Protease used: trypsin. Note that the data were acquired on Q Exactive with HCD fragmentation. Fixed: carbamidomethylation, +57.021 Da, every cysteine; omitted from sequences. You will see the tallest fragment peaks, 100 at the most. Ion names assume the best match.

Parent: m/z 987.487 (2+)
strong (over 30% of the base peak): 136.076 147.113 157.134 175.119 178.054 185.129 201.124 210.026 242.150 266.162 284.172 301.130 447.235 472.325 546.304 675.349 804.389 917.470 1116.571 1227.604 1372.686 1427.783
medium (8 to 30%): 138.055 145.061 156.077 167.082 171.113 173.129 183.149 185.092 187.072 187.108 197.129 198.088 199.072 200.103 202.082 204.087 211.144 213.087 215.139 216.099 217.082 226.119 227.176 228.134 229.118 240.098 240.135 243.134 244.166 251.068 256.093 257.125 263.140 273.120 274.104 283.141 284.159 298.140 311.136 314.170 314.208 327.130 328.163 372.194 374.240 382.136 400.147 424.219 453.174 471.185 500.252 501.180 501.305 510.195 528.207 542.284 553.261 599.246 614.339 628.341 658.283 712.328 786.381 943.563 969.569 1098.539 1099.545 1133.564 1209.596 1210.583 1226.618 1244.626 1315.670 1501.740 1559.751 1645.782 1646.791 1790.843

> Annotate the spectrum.
147.113 → y1 +K
284.172 → y2 +H
447.235 → y3 +Y
546.304 → y4 +V
675.349 → y5 +E
804.389 → y6 +E
917.470 → y7 +L
1116.571 → y9 +QA
1244.626 → y10 +Q
1315.670 → y11 +A
1372.686 → y12 +G
1501.740 → y13 +E
1645.782 → y15 +GS
185.129 → b2 +AI
242.150 → b3 +G
266.162 → y2-H2O
786.381 → y6-H2O
1099.545 → y9-NH3
1226.618 → y10-H2O
1227.604 → y10-NH3
712.328 → b9-H2O
157.134 → a2
202.082 → GSG internal
256.093 → GSE-H2O internal
257.125 → GAQ internal
274.104 → GSE internal
314.170 → ALE internal
328.163 → AQQ internal
136.076 → Y immonium
1646.791 → y15 M+1

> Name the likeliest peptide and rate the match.
AIGSGSEGAQQALEEVYHK, secure, 99%

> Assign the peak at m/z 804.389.
m/z 804.389: y6, the last 6 residues (EEVYHK), charge 1+.

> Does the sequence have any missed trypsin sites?
It has none.

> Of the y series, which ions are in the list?
y1, y2, y3, y4, y5, y6, y7, y9, y10, y11, y12, y13 and y15.